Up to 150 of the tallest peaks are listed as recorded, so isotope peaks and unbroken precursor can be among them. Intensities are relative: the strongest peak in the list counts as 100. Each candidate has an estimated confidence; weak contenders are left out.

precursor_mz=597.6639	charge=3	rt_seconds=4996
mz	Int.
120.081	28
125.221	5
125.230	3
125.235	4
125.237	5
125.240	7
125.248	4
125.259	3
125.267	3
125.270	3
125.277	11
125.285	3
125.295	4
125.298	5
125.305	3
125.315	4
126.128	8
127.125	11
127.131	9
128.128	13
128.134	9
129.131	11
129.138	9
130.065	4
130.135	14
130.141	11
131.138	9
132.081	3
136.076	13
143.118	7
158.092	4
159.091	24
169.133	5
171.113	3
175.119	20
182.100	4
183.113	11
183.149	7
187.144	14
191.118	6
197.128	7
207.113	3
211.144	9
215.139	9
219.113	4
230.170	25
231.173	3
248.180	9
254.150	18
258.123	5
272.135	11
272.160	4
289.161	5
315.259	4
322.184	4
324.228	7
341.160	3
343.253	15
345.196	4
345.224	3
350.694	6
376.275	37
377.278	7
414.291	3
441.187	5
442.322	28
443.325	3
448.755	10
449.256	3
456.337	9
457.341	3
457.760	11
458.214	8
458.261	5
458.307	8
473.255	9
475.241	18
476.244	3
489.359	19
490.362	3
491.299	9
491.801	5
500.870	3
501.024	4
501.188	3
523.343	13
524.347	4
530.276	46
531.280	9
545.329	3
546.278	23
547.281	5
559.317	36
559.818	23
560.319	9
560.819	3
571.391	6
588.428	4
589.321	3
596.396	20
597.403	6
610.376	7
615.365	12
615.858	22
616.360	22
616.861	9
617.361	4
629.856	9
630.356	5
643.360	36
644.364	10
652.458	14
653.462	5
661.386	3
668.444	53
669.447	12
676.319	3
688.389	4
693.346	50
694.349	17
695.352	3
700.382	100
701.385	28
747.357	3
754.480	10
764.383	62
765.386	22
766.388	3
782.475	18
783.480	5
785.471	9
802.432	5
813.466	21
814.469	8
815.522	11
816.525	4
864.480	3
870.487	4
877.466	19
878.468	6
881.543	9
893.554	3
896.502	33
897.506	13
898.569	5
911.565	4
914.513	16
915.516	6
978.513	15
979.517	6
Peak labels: 120.081 Imm-F; 126.128 reporter ion; 127.125 reporter ion; 127.131 reporter ion; 128.128 reporter ion; 128.134 reporter ion; 129.131 reporter ion; 129.138 reporter ion; 130.135 reporter ion; 130.141 reporter ion; 131.138 reporter ion; 143.118 internal-GL-CO; 158.092 y1-NH3; 159.091 Imm-W; 171.113 internal-GL; 175.119 y1; 187.144 internal-LT-CO; 191.118 internal-AF-CO; 197.128 internal-LT-H2O; 215.139 internal-LT; 219.113 internal-AF; 230.170 cleaved tag; 231.173 cleaved tag M+1; 254.150 internal-GLT-H2O; 258.123 internal-AW; 272.135 y2-NH3; 272.160 internal-GLT; 289.161 y2; 345.196 b1; 458.214 y3-NH3; 473.255 b3; 475.241 y3; 476.244 y3 M+1; 530.276 b4; 531.280 b4 M+1; 546.278 y4; 547.281 y4 M+1; 615.365 a5; 643.360 b5; 644.364 b5 M+1; 676.319 y5-NH3; 693.346 y5; 694.349 y5 M+1; 695.352 y5 M+2; 700.382 b6; 701.385 b6 M+1; 747.357 y6-NH3; 764.383 y6; 765.386 y6 M+1; 766.388 y6 M+2; 785.471 a7; 813.466 b7; 814.469 b7 M+1; 877.466 y7; 878.468 y7 M+1; 896.502 b8-H2O; 897.506 b8-H2O M+1; 914.513 b8; 915.516 b8 M+1; 978.513 y8; 979.517 y8 M+1
ID: (tmt)-DGAGLGLTLAFAWNR
Probability: 99%
Other contenders: -
Mods: a TMT 6/10/11-plex tag on the N-terminus | Elemental formula: C79[13C]4H128N21[15N]O22 | Theoretical neutral mass: 1789.9678 Da | Backbone bonds with an ion: 13 of 14 | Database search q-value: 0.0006 | Measured neutral mass: 1789.970 Da | Order taken from the database: G2-A3

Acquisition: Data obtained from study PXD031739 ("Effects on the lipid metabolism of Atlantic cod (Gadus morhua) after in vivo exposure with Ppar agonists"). The sample was taken from Gadus morhua. Recorded for this sample: material: liver. The protease used was trypsin. Spectra were recorded on Q Exactive using HCD fragmentation.